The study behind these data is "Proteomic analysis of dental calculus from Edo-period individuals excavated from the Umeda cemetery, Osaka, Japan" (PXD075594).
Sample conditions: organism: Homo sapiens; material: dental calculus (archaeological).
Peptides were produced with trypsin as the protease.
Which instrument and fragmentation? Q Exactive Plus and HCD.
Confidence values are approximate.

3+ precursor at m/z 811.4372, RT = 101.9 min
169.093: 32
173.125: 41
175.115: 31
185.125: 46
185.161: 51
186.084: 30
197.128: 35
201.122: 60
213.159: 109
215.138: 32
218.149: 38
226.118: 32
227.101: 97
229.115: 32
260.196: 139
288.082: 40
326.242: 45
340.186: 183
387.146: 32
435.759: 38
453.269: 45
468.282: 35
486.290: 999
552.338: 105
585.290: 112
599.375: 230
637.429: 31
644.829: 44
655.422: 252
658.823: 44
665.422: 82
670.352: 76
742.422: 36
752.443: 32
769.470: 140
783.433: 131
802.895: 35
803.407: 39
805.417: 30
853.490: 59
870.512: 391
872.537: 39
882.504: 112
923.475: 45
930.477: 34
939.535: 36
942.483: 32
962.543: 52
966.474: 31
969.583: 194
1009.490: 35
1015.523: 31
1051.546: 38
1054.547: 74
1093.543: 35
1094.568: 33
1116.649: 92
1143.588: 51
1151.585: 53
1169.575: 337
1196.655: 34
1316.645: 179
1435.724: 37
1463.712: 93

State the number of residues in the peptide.
Residue count: 22.

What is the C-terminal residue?
It is lysine (K).

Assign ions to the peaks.
y(2)-NH3 at 201.122; internal IV at 213.159; y(2) at 218.149; internal GDD at 288.082; y(8)^2+ at 435.759; b(11)^2+ at 585.290; y(6) at 655.422; b(12)^2+ at 658.823; b(6) at 670.352; y(7)-NH3 at 752.443; y(7) at 769.470; b(7) at 783.433; y(8)-NH3 at 853.490; y(8) at 870.512; b(8) at 882.504; b(9) at 939.535; y(9) at 969.583; b(19)^2+ at 1051.546; b(10) at 1054.547; y(10) at 1116.649; b(21)^2+ at 1143.588; b(11) at 1169.575; b(12) at 1316.645; a(13) at 1435.724; b(13) at 1463.712

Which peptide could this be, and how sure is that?
IGDRVQ[Deamidated]IVGDDFFVTNPARLAK - 90%

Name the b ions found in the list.
b6, b7, b8, b9, b10, b11, b12, b13, b19 and b21.